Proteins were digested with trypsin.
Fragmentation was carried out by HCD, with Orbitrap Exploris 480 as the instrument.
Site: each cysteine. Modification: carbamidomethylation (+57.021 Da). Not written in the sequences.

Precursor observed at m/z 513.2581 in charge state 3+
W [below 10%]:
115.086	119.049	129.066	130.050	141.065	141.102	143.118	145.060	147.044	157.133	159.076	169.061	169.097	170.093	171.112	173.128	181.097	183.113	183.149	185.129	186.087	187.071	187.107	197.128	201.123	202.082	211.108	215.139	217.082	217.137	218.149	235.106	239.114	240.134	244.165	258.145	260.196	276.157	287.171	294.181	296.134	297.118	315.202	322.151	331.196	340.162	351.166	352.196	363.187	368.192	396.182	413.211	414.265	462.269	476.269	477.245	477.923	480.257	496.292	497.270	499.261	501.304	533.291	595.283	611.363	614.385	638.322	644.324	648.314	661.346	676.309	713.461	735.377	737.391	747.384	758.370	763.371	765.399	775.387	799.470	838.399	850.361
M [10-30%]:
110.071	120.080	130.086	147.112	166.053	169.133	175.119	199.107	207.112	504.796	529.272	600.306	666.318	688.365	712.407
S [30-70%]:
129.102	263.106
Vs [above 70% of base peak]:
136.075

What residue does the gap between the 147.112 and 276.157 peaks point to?
The peaks are 129.045 apart, matching glutamate (E) with residue mass 129.043.

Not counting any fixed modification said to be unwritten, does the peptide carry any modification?
No, nothing to report.

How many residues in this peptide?
Its length is 14 residues.

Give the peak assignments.
y1-H2O 129.102 | y1-NH3 130.086 | Imm-Y 136.075 | y1 147.112 | y2-H2O 258.145 | y2 276.157 | y3 363.187 | internal NQGL 413.211 | y4 476.269 | b5 529.272 | y5 533.291 | b6 600.306 | y6-NH3 644.324 | y6 661.346 | a7 735.377 | y7-NH3 758.370 | b7 763.371 | y7 775.387

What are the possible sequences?
RIGSDAYNQGLSEK, probability 0.99

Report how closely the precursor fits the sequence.
Taking 513.2584 as the calculated m/z, the error equals -0.5 ppm.

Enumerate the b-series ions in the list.
b5, b6 and b7.

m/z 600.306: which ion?
The annotation at m/z 600.306 is b6, which stands for the first 6 residues (RIGSDA), charge 1+.